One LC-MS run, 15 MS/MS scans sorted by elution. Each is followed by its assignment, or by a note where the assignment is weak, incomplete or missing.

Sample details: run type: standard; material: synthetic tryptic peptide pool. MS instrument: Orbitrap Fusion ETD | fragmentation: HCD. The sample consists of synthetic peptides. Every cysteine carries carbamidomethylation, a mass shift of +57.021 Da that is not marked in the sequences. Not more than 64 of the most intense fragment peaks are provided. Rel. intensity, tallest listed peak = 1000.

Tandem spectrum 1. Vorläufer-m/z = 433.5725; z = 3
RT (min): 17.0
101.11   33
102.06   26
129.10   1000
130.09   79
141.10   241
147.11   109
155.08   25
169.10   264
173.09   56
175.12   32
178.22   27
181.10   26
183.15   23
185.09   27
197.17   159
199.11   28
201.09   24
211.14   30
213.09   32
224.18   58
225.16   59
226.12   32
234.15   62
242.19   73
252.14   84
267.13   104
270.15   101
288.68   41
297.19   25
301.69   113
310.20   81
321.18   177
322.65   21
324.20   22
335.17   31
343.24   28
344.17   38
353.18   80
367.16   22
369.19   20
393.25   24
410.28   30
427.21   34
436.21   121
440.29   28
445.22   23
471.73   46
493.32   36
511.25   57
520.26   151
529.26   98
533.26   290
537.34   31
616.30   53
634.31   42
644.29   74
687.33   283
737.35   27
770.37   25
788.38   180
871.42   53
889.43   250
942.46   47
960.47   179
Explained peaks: -
Leading candidate: no peptide assigned

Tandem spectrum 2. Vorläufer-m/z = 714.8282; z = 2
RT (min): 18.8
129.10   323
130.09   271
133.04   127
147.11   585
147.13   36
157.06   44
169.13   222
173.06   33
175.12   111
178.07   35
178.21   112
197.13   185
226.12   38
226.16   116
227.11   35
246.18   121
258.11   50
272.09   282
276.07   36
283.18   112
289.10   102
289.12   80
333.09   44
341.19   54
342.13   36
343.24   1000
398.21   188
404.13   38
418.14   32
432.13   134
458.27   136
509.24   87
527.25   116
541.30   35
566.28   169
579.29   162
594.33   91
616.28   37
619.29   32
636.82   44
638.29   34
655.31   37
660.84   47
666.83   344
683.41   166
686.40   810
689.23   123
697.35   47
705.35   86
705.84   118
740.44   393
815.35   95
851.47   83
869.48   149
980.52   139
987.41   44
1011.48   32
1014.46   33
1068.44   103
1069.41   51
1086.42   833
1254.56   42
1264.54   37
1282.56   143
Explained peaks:
- 147.11: y1 +K
- 246.18: y2 +V
- 343.24: y3 +P
- 458.27: y4 +D
- 683.41: y6 +PK
- 740.44: y7 +G
- 869.48: y8 +E
- 579.29: y10++ +CQ
- 636.82: y11++ +D
- 157.06: b2 +[Acetyl]-GG
- 272.09: b3 +D
- 432.13: b4 +C
- 689.23: b6 +QE
- 1086.42: b10
- 1282.56: b12 +PV
- 129.10: y1-H2O
- 130.09: y1-NH3
- 851.47: y8-H2O
- 980.52: y9-NH3
- 1068.44: b10-H2O
- 1069.41: b10-NH3
- 1264.54: b12-H2O
- 404.13: a4
- 1254.56: a12
- 705.84: precursor-H2O++
- 169.13: internal PV-CO
- 173.06: internal GD
- 197.13: internal PV
- 226.16: internal PK
- 258.11: internal QE
- 276.07: internal DC
- 283.18: internal GPK
- 289.10: internal CQ
- 333.09: internal GDC
- 341.19: internal PKD
- 398.21: internal GPKD
- 418.14: internal CQE
- 133.04: Imm-C(cam)
Leading candidate: [Acetyl]-GGDCQEGPKDPVK - fairly confident
Bonds covered: 10 of 12

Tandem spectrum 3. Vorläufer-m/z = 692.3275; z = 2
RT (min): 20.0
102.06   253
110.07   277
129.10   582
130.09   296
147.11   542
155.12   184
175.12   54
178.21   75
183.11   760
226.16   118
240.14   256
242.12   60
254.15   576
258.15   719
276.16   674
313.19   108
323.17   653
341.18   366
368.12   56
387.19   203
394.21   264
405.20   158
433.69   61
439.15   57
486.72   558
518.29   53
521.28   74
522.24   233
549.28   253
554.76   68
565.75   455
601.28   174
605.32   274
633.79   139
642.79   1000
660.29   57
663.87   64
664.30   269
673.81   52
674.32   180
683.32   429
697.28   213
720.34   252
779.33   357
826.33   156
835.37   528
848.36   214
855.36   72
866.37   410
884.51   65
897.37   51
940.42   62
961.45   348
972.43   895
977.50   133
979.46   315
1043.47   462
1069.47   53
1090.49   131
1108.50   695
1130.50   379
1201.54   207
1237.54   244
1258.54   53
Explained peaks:
- 147.11: y1 +K
- 276.16: y2 +E
- 405.20: y3 +E
- 518.29: y4 +L
- 605.32: y5 +S
- 720.34: y6 +D
- 835.37: y7 +D
- 972.43: y8 +H
- 486.72: y8++
- 1043.47: y9 +A
- 522.24: y9++
- 1130.50: y10 +S
- 565.75: y10++
- 1201.54: y11 +A
- 601.28: y11++
- 183.11: b2 +[Delta:H(2)C(2)]-VG
- 254.15: b3 +A
- 341.18: b4 +S
- 549.28: b6 +AH
- 664.30: b7 +D
- 779.33: b8 +D
- 866.37: b9 +S
- 433.69: b9++
- 979.46: b10 +L
- 1108.50: b11 +E
- 554.76: b11++
- 1237.54: b12 +E
- 129.10: y1-H2O
- 130.09: y1-NH3
- 258.15: y2-H2O
- 387.19: y3-H2O
- 323.17: b4-H2O
- 394.21: b5-H2O
- 848.36: b9-H2O
- 961.45: b10-H2O
- 1090.49: b11-H2O
- 155.12: a2
- 226.16: a3
- 313.19: a4
- 521.28: a6
- 683.32: precursor-H2O++
- 368.12: internal HDD
- 102.06: Imm-E
- 110.07: Imm-H
Leading candidate: [Delta:H(2)C(2)]-VGASAHDDSLEEK - leaning

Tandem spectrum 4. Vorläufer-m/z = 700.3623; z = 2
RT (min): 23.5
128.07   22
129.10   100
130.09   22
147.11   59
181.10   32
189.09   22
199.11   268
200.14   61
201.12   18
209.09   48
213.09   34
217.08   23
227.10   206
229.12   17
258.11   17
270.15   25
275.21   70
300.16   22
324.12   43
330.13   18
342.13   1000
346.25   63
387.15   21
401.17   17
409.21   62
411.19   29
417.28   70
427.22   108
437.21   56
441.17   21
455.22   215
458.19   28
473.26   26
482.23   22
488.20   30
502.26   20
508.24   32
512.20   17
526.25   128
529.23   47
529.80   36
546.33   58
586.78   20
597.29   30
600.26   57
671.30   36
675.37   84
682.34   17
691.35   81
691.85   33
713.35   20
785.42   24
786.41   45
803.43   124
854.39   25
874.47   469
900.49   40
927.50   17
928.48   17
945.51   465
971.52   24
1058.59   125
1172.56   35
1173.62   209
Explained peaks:
- 147.11: y1 +K
- 275.21: y2 +K
- 346.25: y3 +A
- 417.28: y4 +A
- 546.33: y5 +E
- 675.37: y6 +E
- 803.43: y7 +Q
- 874.47: y8 +A
- 945.51: y9 +A
- 473.26: y9++
- 1058.59: y10 +L
- 529.80: y10++
- 1173.62: y11 +D
- 227.10: b2 +[Delta:H(2)C(2)]-EA
- 342.13: b3 +D
- 455.22: b4 +L
- 526.25: b5 +A
- 597.29: b6 +A
- 854.39: b8 +QE
- 129.10: y1-H2O
- 130.09: y1-NH3
- 785.42: y7-H2O
- 786.41: y7-NH3
- 927.50: y9-H2O
- 928.48: y9-NH3
- 209.09: b2-H2O
- 324.12: b3-H2O
- 437.21: b4-H2O
- 508.24: b5-H2O
- 128.07: a1
- 199.11: a2
- 427.22: a4
- 691.35: precursor-H2O++
- 691.85: precursor-NH3++
- 200.14: internal AK
- 201.12: internal DL-CO
- 229.12: internal DL
- 258.11: internal QE
- 300.16: internal ADL
- 330.13: internal EEA
- 387.15: internal QEE
- 401.17: internal EEAA
- 458.19: internal AQEE
Leading candidate: [Delta:H(2)C(2)]-EADLAAQEEAAKK - fairly confident
Bonds covered: 11 of 12

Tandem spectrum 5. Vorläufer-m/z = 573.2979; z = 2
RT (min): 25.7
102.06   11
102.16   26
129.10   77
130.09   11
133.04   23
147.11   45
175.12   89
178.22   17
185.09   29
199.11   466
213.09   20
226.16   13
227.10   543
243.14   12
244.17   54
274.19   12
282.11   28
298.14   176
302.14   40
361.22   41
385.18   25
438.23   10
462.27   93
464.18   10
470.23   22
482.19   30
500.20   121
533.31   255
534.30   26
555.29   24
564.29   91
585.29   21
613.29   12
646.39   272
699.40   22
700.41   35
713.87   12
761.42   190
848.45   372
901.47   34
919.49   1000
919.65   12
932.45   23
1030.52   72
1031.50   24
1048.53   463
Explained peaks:
- 175.12: y1 +R
- 274.19: y2 +V
- 361.22: y3 +S
- 462.27: y4 +T
- 533.31: y5 +A
- 646.39: y6 +I
- 761.42: y7 +D
- 848.45: y8 +S
- 919.49: y9 +A
- 1048.53: y10 +E
- 227.10: b2 +PE
- 298.14: b3 +A
- 385.18: b4 +S
- 500.20: b5 +D
- 613.29: b6 +I
- 901.47: y9-H2O
- 1030.52: y10-H2O
- 1031.50: y10-NH3
- 482.19: b5-H2O
- 199.11: a2
- 585.29: a6
- 564.29: precursor-H2O++
- 102.06: Imm-E
- 534.30: y5 isotope
Leading candidate: PEASDIATSVR - confident
Bonds covered: 10 of 10
Peptide ends: one end was not made by the enzyme

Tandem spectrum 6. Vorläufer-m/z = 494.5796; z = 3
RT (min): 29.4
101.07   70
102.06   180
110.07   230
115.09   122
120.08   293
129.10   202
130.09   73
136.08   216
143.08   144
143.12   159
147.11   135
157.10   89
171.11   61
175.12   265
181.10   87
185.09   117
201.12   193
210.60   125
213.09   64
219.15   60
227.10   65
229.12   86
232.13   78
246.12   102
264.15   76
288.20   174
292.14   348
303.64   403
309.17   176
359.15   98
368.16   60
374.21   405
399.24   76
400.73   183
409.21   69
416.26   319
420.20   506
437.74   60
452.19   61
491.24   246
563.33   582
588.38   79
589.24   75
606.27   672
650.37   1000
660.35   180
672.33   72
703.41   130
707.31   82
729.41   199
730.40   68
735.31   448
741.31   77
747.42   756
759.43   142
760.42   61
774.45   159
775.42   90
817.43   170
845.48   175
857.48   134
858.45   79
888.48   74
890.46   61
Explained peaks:
- 175.12: y1 +R
- 288.20: y2 +I
- 416.26: y3 +Q
- 563.33: y4 +F
- 650.37: y5 +S
- 747.42: y6 +P
- 374.21: y6++
- 292.14: b3 +[Delta:H(2)C(2)]-AGH
- 420.20: b4 +Q
- 210.60: b4++
- 491.24: b5 +A
- 246.12: b5++
- 606.27: b6 +D
- 303.64: b6++
- 735.31: b7 +E
- 368.16: b7++
- 399.24: y3-NH3
- 729.41: y6-H2O
- 858.45: y7-H2O
- 589.24: b6-NH3
- 359.15: b7-H2O++
- 264.15: a3
- 707.31: a7
- 157.10: internal PS-CO
- 185.09: internal PS
- 227.10: internal EP
- 452.19: internal HQAD
- 101.07: Imm-Q
- 102.06: Imm-E
- 110.07: Imm-H
- 120.08: Imm-F
- 730.40: y6-H2O isotope
Leading candidate: [Delta:H(2)C(2)]-AGHQADEPSFQIR - leaning

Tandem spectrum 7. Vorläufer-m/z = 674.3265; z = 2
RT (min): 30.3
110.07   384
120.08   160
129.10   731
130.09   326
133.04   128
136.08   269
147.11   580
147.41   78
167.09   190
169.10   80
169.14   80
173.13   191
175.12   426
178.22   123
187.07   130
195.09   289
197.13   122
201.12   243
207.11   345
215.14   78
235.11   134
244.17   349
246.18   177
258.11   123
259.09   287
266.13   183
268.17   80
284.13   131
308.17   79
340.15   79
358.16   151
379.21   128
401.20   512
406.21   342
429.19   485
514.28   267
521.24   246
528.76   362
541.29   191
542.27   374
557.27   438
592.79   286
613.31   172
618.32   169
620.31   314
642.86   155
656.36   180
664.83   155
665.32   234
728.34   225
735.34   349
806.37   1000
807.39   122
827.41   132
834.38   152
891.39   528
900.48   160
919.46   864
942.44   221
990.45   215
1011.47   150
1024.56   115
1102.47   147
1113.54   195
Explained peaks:
- 147.11: y1 +K
- 246.18: y2 +V
- 406.21: y3 +C
- 521.24: y4 +D
- 620.31: y5 +V
- 735.34: y6 +D
- 806.37: y7 +A
- 919.46: y8 +L
- 528.76: y9++ +H
- 1113.54: y10 +G
- 557.27: y10++
- 592.79: y11++ +A
- 235.11: b2 +YA
- 429.19: b4 +GH
- 542.27: b5 +L
- 613.31: b6 +A
- 728.34: b7 +D
- 827.41: b8 +V
- 942.44: b9 +D
- 1102.47: b10 +C
- 129.10: y1-H2O
- 130.09: y1-NH3
- 207.11: a2
- 401.20: a4
- 514.28: a5
- 665.32: precursor-H2O++
- 167.09: internal GH-CO
- 187.07: internal AD
- 195.09: internal GH
- 266.13: internal AGH
- 308.17: internal GHL
- 379.21: internal AGHL
- 110.07: Imm-H
- 133.04: Imm-C(cam)
- 136.08: Imm-Y
Leading candidate: YAGHLADVDCVK - confident
Bonds covered: 11 of 11
Peptide ends: one end was not made by the enzyme

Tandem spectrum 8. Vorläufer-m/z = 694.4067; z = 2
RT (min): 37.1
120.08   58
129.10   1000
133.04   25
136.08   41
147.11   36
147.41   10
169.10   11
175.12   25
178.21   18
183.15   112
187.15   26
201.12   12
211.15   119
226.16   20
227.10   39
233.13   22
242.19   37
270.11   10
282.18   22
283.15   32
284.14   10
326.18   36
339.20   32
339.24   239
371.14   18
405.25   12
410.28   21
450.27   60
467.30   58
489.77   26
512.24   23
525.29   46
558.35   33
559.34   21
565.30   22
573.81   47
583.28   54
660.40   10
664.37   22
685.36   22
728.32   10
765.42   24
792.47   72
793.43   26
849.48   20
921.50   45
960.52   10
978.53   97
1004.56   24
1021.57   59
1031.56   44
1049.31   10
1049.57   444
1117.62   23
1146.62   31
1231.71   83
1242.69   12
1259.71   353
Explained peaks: -
Leading candidate: no reliable match

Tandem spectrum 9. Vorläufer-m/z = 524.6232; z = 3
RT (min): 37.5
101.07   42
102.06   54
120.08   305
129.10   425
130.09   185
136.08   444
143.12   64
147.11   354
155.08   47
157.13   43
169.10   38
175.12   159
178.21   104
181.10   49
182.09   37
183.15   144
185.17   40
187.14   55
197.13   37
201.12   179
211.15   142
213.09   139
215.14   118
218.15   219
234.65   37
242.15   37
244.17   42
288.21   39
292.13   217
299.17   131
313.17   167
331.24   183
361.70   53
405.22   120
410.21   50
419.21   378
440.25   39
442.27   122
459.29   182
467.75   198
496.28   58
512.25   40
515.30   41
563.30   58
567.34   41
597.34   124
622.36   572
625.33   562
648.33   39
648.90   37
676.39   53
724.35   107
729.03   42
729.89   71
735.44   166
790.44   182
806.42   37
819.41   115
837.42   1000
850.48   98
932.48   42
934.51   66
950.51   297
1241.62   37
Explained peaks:
- 147.11: y1 +K
- 218.15: y2 +A
- 331.24: y3 +I
- 459.29: y4 +Q
- 622.36: y5 +Y
- 735.44: y6 +I
- 850.48: y7 +D
- 211.15: b2 +[Delta:H(2)C(2)]-LA
- 496.28: b4 +RE
- 625.33: b5 +E
- 313.17: b5++
- 361.70: b6++ +P
- 837.42: b7 +D
- 419.21: b7++
- 950.51: b8 +I
- 1241.62: b10 +YQ
- 129.10: y1-H2O
- 130.09: y1-NH3
- 201.12: y2-NH3
- 442.27: y4-NH3
- 175.12: b3-H2O++
- 819.41: b7-H2O
- 410.21: b7-H2O++
- 932.48: b8-H2O
- 183.15: a2
- 597.34: a5
- 213.09: internal PD
- 242.15: internal QI
- 292.13: internal YQ
- 405.22: internal IYQ
- 512.25: internal REEP
- 101.07: Imm-Q
- 102.06: Imm-E
- 136.08: Imm-Y
Leading candidate: [Delta:H(2)C(2)]-LAREEPDIYQIAK - leaning

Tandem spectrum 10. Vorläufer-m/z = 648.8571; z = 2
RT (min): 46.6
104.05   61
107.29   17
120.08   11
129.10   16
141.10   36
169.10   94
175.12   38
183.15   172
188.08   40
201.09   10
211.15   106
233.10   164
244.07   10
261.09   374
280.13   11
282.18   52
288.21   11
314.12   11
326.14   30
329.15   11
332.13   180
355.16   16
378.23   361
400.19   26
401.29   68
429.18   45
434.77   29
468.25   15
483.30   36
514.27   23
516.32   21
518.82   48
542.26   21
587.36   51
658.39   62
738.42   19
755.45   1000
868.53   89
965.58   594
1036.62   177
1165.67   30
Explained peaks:
- 755.45: y7
- 378.23: y7++
- 868.53: y8 +L
- 434.77: y8++
- 965.58: y9 +P
- 483.30: y9++
- 1036.62: y10 +A
- 518.82: y10++
- 1165.67: y11 +E
- 261.09: b2 +ME
- 332.13: b3 +A
- 429.18: b4 +P
- 542.26: b5 +L
- 738.42: y7-NH3
- 314.12: b3-H2O
- 233.10: a2
- 514.27: a5
- 141.10: internal AP-CO
- 169.10: internal AP
- 183.15: internal PL-CO
- 201.09: internal EA
- 211.15: internal PL
- 282.18: internal APL
- 355.16: internal PAAD
- 468.25: internal PAADI
- 104.05: Imm-M
Leading candidate: MEAPLRPAADIL - tentative; or MEAPLPRAADIL - doubtful

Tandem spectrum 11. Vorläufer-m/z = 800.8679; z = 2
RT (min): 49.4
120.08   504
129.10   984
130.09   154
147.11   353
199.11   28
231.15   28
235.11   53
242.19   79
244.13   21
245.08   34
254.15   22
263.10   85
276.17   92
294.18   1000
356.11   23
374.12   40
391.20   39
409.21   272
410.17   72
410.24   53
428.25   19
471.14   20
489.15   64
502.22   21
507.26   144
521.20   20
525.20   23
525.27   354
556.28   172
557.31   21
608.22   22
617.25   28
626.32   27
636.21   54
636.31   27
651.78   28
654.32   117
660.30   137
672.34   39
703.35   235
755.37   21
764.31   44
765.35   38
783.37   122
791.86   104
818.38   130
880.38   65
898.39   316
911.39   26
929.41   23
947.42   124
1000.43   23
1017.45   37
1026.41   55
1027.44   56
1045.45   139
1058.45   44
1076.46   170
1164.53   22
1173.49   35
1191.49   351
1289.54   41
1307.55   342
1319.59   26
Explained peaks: -
Leading candidate: unassigned

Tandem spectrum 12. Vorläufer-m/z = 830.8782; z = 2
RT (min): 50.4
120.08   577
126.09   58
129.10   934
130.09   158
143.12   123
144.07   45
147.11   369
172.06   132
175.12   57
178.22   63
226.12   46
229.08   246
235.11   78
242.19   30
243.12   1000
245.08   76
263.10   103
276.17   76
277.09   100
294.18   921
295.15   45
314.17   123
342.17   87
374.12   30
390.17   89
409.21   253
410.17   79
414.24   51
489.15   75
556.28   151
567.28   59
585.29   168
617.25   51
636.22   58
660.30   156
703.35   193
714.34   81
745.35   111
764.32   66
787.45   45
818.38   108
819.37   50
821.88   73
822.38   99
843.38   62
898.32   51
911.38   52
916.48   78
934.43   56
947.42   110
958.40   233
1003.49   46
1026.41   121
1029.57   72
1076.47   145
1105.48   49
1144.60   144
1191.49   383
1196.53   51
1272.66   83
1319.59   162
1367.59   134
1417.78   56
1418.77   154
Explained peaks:
- 147.11: y1 +K
- 294.18: y2 +F
- 409.21: y3 +D
- 556.28: y4 +F
- 703.35: y5 +F
- 818.38: y6 +D
- 947.42: y7 +E
- 1076.47: y8 +E
- 1191.49: y9 +D
- 1319.59: y10 +K
- 660.30: y10++
- 745.35: y12++ +GL
- 172.06: b1 +[Acetyl]-E
- 229.08: b2 +G
- 342.17: b3 +L
- 585.29: b5 +KD
- 714.34: b6 +E
- 843.38: b7 +E
- 958.40: b8 +D
- 1105.48: b9 +F
- 1367.59: b11 +FD
- 129.10: y1-H2O
- 130.09: y1-NH3
- 276.17: y2-H2O
- 567.28: b5-H2O
- 144.07: a1
- 314.17: a3
- 235.11: internal DF-CO
- 242.19: internal LK
- 245.08: internal DE
- 263.10: internal DF
- 295.15: internal FF
- 374.12: internal DEE
- 410.17: internal DFF
- 414.24: internal GLKD
- 489.15: internal DEED
- 120.08: Imm-F
- 819.37: y6 isotope
Leading candidate: [Acetyl]-EGLKDEEDFFDFK - fairly confident
Bonds covered: 12 of 12

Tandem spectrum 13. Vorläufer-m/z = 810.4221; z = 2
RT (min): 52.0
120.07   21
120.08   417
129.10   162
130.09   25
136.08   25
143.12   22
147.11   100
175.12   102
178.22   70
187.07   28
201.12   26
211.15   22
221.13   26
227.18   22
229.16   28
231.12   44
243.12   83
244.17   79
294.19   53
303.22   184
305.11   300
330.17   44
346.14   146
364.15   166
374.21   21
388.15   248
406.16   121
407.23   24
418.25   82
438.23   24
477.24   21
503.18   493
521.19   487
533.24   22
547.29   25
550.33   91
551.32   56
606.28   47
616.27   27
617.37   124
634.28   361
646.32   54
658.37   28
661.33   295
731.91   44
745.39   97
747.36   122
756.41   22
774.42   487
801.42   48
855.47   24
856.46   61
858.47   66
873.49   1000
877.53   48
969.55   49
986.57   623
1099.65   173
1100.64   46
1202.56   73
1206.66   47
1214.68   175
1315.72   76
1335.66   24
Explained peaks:
- 147.11: y1 +K
- 303.22: y2 +R
- 418.25: y3 +D
- 661.33: y5 +NE
- 774.42: y6 +I
- 873.49: y7 +V
- 986.57: y8 +I
- 1099.65: y9 +L
- 550.33: y9++
- 1214.68: y10 +D
- 1315.72: y11 +T
- 658.37: y11++
- 731.91: y12++ +F
- 305.11: b2 +[Acetyl]-DF
- 406.16: b3 +T
- 521.19: b4 +D
- 634.28: b5 +L
- 747.36: b6 +I
- 129.10: y1-H2O
- 130.09: y1-NH3
- 756.41: y6-H2O
- 855.47: y7-H2O
- 856.46: y7-NH3
- 969.55: y8-NH3
- 388.15: b3-H2O
- 503.18: b4-H2O
- 616.27: b5-H2O
- 606.28: a5
- 801.42: precursor-H2O++
- 227.18: internal LI
- 330.17: internal TDL
- 346.14: internal FTD-H2O
- 364.15: internal FTD
- 477.24: internal FTDL
- 120.08: Imm-F
- 1100.64: y9 isotope
Leading candidate: [Acetyl]-DFTDLIVINEDRK - fairly confident
Bonds covered: 11 of 12

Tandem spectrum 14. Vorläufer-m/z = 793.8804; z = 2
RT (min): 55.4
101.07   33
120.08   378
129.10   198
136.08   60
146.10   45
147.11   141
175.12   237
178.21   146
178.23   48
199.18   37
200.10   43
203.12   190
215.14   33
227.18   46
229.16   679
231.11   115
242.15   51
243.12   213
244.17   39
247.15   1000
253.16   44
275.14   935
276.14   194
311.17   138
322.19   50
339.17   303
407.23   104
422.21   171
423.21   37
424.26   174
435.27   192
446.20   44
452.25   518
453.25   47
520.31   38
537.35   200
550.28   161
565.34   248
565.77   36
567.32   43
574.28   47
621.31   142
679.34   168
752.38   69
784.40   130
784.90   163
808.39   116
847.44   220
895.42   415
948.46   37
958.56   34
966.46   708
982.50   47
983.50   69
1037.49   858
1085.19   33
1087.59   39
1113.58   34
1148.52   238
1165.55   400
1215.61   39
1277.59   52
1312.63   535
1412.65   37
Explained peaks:
- 175.12: y1 +R
- 322.19: y2 +F
- 435.27: y3 +I
- 679.34: y5 +ED
- 808.39: y6 +E
- 895.42: y7 +S
- 966.46: y8 +A
- 1165.55: y10 +QA
- 1312.63: y11 +F
- 275.14: b2 +[Delta:H(2)C(2)]-TF
- 422.21: b3 +F
- 621.31: b5 +QA
- 1412.65: b12
- 1148.52: y10-NH3
- 574.28: y10-H2O++
- 247.15: a2
- 200.10: internal QA
- 276.14: internal FQ
- 423.21: internal FFQ
- 101.07: Imm-Q
- 120.08: Imm-F
Leading candidate: [Delta:H(2)C(2)]-TFFQAASEEDIFR - leaning

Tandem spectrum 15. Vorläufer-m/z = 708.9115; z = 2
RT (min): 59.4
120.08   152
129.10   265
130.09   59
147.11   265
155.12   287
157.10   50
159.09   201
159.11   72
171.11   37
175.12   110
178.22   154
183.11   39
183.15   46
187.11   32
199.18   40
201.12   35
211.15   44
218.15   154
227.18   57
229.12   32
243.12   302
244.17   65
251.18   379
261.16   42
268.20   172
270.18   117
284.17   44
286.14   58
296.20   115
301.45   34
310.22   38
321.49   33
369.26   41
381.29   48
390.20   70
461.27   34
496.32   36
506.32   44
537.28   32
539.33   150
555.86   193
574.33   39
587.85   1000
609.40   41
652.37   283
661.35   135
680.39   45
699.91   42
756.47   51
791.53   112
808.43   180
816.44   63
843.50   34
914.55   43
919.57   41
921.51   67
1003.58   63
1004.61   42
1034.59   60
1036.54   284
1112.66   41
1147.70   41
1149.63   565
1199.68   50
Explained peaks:
- 147.11: y1 +K
- 218.15: y2 +A
- 390.20: y4 +GD
- 574.33: y6 +AL
- 661.35: y7 +S
- 808.43: y8 +F
- 921.51: y9 +L
- 1036.54: y10 +D
- 1149.63: y11 +L
- 268.20: b2 +[Delta:H(2)C(2)]-IK
- 381.29: b3 +L
- 496.32: b4 +D
- 609.40: b5 +L
- 756.47: b6 +F
- 843.50: b7 +S
- 914.55: b8 +A
- 1199.68: b11 +LGD
- 129.10: y1-H2O
- 130.09: y1-NH3
- 201.12: y2-NH3
- 251.18: b2-NH3
- 699.91: precursor-H2O++
- 286.14: internal LGD
- 120.08: Imm-F
Leading candidate: [Delta:H(2)C(2)]-IKLDLFSALGDAK - leaning